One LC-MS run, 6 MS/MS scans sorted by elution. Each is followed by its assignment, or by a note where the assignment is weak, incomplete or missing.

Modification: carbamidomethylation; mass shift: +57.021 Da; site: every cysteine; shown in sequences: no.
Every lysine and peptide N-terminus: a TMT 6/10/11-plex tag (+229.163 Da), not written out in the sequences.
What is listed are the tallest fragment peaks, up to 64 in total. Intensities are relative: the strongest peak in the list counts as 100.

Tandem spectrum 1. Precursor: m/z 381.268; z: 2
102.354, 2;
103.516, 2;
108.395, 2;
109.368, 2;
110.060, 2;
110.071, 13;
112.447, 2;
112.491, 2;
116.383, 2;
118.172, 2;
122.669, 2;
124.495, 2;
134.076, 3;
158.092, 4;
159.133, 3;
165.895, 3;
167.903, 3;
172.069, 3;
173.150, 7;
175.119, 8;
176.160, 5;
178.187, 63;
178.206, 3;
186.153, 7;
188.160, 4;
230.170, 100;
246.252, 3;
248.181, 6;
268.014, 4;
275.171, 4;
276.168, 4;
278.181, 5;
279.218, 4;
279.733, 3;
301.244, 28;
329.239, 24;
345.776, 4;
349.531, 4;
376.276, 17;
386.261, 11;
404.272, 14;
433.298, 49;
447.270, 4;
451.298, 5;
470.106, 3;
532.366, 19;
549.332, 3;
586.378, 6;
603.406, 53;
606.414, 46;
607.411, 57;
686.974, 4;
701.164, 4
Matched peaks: nothing assigned
Sequences that fit: unassigned

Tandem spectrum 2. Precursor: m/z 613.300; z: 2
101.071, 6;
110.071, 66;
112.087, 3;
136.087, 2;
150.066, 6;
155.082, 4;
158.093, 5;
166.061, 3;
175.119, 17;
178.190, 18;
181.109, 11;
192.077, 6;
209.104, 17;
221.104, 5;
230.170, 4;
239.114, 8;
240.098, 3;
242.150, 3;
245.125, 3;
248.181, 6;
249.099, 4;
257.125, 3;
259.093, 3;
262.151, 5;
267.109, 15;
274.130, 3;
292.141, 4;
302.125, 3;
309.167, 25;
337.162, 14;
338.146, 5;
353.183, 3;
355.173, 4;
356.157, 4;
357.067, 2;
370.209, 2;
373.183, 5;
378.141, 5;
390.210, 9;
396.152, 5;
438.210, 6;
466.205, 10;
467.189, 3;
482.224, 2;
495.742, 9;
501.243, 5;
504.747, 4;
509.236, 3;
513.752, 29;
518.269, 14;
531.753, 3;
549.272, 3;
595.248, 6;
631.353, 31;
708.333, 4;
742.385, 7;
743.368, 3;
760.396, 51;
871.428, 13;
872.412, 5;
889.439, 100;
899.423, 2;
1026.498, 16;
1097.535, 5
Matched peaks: nothing assigned
Sequences that fit: no peptide assigned

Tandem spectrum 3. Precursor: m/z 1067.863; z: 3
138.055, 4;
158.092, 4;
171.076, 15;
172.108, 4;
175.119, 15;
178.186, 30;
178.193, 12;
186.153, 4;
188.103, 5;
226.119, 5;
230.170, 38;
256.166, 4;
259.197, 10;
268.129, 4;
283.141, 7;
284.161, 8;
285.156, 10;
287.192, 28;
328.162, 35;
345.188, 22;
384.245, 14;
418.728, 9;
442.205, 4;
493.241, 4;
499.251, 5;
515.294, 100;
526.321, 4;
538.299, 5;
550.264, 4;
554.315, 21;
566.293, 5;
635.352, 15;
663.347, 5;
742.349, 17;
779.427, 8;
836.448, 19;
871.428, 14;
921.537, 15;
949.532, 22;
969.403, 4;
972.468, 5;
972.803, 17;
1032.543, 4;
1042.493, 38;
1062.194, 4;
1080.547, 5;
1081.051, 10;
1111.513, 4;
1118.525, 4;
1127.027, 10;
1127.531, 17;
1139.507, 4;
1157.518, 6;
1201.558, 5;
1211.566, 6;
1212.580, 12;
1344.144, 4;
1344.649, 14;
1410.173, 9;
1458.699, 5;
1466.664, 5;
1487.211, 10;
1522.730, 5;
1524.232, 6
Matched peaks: nothing assigned
Sequences that fit: not identified

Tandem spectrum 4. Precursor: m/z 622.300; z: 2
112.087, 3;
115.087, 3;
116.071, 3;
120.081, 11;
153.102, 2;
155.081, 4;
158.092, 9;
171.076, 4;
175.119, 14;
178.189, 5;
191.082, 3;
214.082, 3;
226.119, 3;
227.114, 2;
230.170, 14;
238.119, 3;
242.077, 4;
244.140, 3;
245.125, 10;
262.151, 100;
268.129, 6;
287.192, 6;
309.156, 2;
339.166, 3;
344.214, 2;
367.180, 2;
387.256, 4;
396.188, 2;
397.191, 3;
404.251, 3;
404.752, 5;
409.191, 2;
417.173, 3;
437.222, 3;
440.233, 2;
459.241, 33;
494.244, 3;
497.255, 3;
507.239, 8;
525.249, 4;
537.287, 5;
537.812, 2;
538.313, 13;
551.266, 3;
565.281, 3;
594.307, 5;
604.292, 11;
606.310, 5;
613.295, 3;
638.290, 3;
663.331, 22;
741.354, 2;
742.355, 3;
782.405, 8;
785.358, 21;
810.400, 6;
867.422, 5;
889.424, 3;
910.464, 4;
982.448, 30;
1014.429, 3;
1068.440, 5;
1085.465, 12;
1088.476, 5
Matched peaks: nothing assigned
Sequences that fit: unidentified

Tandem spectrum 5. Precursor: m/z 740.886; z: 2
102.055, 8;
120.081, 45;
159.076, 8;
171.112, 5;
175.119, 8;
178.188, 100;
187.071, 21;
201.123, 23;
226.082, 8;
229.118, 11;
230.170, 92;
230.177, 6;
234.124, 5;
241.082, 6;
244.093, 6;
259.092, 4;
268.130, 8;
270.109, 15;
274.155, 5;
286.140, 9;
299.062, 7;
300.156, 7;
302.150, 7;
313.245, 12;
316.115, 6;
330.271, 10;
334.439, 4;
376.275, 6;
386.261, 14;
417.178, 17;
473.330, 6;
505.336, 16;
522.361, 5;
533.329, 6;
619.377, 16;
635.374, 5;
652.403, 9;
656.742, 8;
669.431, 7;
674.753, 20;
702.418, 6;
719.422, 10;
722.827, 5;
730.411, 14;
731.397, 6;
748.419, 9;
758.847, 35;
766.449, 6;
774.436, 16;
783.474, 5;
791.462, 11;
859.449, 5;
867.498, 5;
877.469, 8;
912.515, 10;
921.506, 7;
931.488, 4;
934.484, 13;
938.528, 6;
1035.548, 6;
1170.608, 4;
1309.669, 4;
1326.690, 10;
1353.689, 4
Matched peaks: nothing assigned
Sequences that fit: no reliable match

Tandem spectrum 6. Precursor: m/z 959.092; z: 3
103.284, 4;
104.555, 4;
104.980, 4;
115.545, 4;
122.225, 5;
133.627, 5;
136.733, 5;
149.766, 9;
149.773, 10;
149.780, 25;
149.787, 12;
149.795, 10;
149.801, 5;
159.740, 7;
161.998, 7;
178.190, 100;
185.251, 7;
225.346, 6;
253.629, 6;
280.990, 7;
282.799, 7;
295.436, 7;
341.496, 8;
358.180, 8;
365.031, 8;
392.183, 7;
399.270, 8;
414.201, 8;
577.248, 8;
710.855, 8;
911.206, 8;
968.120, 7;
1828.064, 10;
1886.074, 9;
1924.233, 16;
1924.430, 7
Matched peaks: nothing assigned
Sequences that fit: no peptide assigned

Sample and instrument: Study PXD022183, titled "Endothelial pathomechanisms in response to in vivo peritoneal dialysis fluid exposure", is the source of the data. The sample material stems from Homo sapiens. Micro-dissected arteriolar rings lysed in urea/thiourea/CHAPS buffer, FASP tryptic digestion, TMT 10-plex labelling, pooled, high-pH reverse-phase offline fractionation, low-pH nano-LC-MS/MS with data-dependent top-15 HCD on Orbitrap. The peptides come from proteins digested with trypsin. Fragmentation: HCD; instrument: Q Exactive.